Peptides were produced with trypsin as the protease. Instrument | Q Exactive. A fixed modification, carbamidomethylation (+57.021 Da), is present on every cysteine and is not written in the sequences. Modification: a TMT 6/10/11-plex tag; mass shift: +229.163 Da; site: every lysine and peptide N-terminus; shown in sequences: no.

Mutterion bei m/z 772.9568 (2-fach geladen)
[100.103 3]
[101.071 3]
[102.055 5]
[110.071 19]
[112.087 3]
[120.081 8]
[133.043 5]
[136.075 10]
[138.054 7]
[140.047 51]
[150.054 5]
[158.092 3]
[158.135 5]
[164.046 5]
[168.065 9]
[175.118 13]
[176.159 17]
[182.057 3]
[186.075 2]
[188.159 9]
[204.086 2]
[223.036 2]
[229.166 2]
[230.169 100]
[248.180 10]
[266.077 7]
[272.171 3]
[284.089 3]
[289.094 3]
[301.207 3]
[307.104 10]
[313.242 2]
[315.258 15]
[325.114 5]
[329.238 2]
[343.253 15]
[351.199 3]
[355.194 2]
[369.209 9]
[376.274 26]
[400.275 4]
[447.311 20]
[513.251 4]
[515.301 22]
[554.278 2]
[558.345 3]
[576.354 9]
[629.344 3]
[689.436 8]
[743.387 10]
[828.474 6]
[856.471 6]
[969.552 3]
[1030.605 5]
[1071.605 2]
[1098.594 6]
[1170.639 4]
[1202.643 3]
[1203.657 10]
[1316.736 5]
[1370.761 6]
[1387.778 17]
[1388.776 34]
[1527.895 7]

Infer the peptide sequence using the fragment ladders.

From precursor m/z 772.9568 and charge 2+, the neutral mass comes to 1543.899 Da.

Series: y; read from: C-terminus; start: water plus a proton (19.018):
y1 376.274: +357.256 = K(+229.16)
y2 447.311: +71.037 = A
y3 576.354: +129.043 = E
y4 689.436: +113.082 = L/I
y 1030.605: +341.169 = residues left unassigned
y 1202.643: +172.038 = a gap (could be D + G, in either order)
End of the y ladder to MH+: 342.26 = L/I with the terminal +229.16

Start at 1.007 (a proton) and follow the b series from the N-terminus:
b1 343.253: +342.246 = L/I with the terminal +229.16
b2 400.275: +57.022 = G
b3 515.301: +115.026 = D
b4 629.344: +114.043 = N
b5 743.387: +114.043 = N
b6 856.471: +113.084 = L/I
b7 969.552: +113.081 = L/I
b8 1098.594: +129.042 = E
The last b ion falls 428.30 short of MH+ minus water, which corresponds to a gap (could be A + K(+229.16), in either order)

Spectrum assigned to IGDNNILEAK (calc. 1543.898 Da). Caveat: nothing in these steps tells L from I.

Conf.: 99%
Interpreted peaks: 376.274 is y1; 447.311 is y2; 576.354 is y3; 689.436 is y4; 1030.605 is y7; 1202.643 is y9; 343.253 is b1; 400.275 is b2; 515.301 is b3; 629.344 is b4; 743.387 is b5; 856.471 is b6; 969.552 is b7; 1098.594 is b8; 558.345 is y3-H2O; 315.258 is a1; 828.474 is a6; 102.055 is immonium E; 230.169 is cleaved tag